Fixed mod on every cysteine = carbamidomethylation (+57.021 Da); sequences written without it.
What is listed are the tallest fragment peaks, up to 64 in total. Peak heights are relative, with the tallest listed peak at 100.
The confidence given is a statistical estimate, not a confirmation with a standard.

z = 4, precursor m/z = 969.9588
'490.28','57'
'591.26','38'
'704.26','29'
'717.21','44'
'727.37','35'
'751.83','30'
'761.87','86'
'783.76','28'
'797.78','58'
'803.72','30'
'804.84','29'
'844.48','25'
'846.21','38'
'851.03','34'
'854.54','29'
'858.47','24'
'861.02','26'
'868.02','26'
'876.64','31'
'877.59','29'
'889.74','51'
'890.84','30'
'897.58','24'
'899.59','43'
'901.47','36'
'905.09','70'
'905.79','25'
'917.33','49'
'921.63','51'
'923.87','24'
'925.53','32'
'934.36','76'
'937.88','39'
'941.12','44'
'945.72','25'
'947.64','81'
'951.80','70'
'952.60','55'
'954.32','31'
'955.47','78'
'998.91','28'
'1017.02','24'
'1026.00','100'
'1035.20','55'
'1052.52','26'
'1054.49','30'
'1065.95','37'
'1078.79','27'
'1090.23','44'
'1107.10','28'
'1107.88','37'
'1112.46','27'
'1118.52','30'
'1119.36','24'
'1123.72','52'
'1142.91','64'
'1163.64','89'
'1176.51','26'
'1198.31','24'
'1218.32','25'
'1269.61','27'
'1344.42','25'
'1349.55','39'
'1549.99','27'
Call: M[+15.9949]TPQPGVPAEEAGAAVAAESSTGTWTTVWTDGLTSLDR
Reliability: 0.90
Next best: none in contention
Formula: C166H258N44O61S; Theoretical neutral mass: 3875.8160 Da; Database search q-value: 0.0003; Order not shown by the fragments: M1-V7, P8-A17, S21-T22, G23-V28, W29-G32, S35-R38
Matched peaks:
- 490.28: y4
- 591.26: y5
- 704.26: y6
- 727.37: b7
- 858.47: y8-H2O
- 876.64: y8 or y15(2+)
- 897.58: b19(2+)
- 905.09: y16(2+)
- 941.12: b20(2+)
- 1035.20: b22(2+)
- 1107.10: y20(2+)
- 1142.91: y21(2+)
- 1163.64: y10
- 1198.31: b25-H2O(2+)
- 1549.99: b31-H2O(2+)

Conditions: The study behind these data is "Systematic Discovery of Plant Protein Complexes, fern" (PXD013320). Taxonomy: Ceratopteris richardii. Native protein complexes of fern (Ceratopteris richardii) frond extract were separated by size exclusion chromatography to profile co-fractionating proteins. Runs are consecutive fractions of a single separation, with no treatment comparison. Digestion enzyme: trypsin. Source instrument: Orbitrap Fusion. Low-resolution MS/MS; allow 0.5 m/z on fragment masses.